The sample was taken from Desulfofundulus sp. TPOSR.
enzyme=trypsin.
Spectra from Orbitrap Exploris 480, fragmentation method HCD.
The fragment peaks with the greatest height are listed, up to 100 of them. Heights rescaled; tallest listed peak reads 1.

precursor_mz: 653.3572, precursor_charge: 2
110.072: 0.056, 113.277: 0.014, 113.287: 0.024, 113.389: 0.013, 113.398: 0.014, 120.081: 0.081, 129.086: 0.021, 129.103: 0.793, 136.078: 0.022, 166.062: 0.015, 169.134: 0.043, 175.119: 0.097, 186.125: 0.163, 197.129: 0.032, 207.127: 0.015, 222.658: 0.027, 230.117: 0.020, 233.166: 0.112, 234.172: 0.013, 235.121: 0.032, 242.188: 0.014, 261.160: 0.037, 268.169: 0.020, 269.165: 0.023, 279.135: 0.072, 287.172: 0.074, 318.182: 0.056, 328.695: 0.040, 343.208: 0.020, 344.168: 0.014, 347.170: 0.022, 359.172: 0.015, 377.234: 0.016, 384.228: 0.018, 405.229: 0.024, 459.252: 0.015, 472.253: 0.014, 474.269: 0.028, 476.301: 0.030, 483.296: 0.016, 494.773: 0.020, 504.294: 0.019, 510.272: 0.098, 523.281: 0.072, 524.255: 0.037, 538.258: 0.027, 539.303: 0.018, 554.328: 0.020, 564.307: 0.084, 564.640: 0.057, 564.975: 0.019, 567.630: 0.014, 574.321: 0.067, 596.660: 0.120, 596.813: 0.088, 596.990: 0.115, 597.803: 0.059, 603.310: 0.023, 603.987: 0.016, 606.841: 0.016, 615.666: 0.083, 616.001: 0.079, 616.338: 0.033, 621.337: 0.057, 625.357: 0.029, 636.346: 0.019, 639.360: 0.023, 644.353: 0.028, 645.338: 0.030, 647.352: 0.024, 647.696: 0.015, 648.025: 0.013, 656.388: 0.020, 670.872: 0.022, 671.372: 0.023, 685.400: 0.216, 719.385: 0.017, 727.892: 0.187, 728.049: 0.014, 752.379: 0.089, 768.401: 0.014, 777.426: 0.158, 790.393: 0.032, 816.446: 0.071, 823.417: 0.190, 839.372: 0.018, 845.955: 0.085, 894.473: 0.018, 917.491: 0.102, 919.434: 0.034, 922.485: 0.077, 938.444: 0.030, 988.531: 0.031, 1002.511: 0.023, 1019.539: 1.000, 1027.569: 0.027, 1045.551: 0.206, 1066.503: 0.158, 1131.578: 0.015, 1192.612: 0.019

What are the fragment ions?
1019.539  y9+
823.417  y7+
510.272  y9++
175.119  y1+
752.379  y6+
120.081  imm F
922.485  y8+
287.172  b3+
574.321  y10++
621.337  y5+
318.182  internal-FGI
474.269  y4+
644.353  prec-H2O++
269.165  b3-H2O+
1002.511  y9-NH3+
554.328  b6+
384.228  b4+
483.296  b5+

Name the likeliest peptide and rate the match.
TGKPVAMFGIER (prob. 99%)

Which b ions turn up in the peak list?
b3, b4, b5 and b6.

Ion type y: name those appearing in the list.
y1, y4, y5, y6, y7, y8, y9 and y10.

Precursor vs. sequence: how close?
The calculated m/z equals 653.3528; accordingly, the error equals +6.7 ppm.

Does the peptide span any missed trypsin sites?
None were missed.